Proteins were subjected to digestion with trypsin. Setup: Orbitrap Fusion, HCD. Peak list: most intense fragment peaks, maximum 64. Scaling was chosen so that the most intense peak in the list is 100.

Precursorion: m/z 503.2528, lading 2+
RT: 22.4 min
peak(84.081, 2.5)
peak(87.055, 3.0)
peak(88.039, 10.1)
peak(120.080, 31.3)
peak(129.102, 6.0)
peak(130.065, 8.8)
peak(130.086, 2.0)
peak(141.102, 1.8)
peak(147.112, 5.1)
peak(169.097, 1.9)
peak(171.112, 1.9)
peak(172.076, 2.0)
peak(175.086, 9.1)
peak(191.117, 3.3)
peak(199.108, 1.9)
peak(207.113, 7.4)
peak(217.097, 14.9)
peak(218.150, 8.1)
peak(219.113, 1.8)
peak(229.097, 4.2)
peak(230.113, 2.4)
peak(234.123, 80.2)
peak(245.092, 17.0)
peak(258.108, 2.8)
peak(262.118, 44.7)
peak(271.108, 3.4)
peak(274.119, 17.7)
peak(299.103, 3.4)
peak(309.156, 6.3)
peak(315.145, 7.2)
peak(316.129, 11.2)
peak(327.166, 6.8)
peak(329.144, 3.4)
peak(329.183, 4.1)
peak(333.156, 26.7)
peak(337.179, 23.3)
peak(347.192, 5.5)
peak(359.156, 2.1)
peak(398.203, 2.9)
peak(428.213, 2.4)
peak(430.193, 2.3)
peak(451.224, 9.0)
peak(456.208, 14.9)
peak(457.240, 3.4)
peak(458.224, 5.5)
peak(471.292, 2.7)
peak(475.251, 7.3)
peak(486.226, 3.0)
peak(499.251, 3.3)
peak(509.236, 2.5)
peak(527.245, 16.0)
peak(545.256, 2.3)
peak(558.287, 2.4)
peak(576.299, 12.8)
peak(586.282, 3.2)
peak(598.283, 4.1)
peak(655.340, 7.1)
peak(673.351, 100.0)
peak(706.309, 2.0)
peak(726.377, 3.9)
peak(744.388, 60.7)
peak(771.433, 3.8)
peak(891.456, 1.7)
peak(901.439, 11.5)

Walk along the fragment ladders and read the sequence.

The neutral mass is 1004.491 Da for the 2+ precursor at m/z 503.2528.

y series from the C-terminal end, starting value H2O + H+ (19.018):
y1 147.112: +128.094 = K
y2 218.150: +71.038 = A
y3 347.192: +129.042 = E
y4 475.251: +128.059 = Q
y5 576.299: +101.048 = T
y6 673.351: +97.052 = P
y7 744.388: +71.037 = A
y8 891.456: +147.068 = F
Interval from the last y ion to the full peptide (MH+): 114.04 = N

Here is the b series, read from the N-terminus and starting from a proton (1.007):
b2 262.118: +261.111 = possibly F + N
b3 333.156: +71.038 = A

This spectrum was matched to NFAPTQEAK, which has a computed mass of 1004.493 Da.

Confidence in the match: 0.99
Annotated peaks: 147.11: y1, 218.15: y2, 347.19: y3, 475.25: y4, 576.30: y5, 673.35: y6, 337.18: y6^2+, 744.39: y7, 891.46: y8, 262.12: b2, 333.16: b3, 129.10: y1-H2O, 130.09: y1-NH3, 329.18: y3-H2O, 457.24: y4-H2O, 458.22: y4-NH3, 558.29: y5-H2O, 655.34: y6-H2O, 726.38: y7-H2O, 245.09: b2-NH3, 315.15: b3-H2O, 316.13: b3-NH3, 87.06: a1, 234.12: a2, 141.10: AP-CO internal, 169.10: AP internal, 171.11: PT-CO internal, 191.12: FA-CO internal, 199.11: PT internal, 219.11: FA internal, 230.11: TQ internal, 258.11: QE internal, 309.16: PTQ-H2O internal, 327.17: PTQ internal, 329.14: QEA internal, 359.16: TQE internal, 398.20: APTQ internal, 430.19: TQEA internal, 456.21: PTQE internal, 527.25: PTQEA internal, 84.08: immonium K-NH3, 120.08: immonium F